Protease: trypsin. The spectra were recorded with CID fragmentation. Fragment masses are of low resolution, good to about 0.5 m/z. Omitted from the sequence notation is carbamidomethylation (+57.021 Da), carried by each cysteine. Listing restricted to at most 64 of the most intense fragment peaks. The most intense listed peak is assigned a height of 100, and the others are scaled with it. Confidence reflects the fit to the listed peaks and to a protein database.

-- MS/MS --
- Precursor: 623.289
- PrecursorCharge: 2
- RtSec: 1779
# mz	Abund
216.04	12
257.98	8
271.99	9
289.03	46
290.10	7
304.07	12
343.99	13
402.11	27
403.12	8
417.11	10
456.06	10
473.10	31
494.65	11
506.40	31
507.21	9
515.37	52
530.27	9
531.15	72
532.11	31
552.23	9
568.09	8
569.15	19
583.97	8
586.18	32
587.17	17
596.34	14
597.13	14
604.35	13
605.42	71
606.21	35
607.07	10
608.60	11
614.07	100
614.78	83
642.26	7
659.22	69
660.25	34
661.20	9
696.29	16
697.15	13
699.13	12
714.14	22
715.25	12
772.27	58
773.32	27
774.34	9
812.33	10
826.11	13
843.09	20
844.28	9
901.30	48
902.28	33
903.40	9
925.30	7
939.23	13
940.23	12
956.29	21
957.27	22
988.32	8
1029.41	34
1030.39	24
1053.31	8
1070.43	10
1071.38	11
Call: SSGQPEEELNR (prob. 98%)
Modified residues: none
Monoisotopic mass: 1244.5633 Da
Matched intensity: 32%
Residues whose order the peaks leave open: S1-E6, N10-R11
Peak labels: 614.07 (precursor-H2O(2+)), 531.15 (y4), 289.03 (y2), 660.25 (y5), 586.18 (b6), 532.11 (y4 M+1), 402.11 (y3), 957.27 (b9), 569.15 (b6-NH3), 939.23 (b9-H2O), 826.11 (b8-H2O), 1071.38 (y9 or b10), 661.20 (y5 M+1), 271.99 (y2-NH3), 568.09 (b6-H2O), 403.12 (y3 M+1), 642.26 (y5-H2O)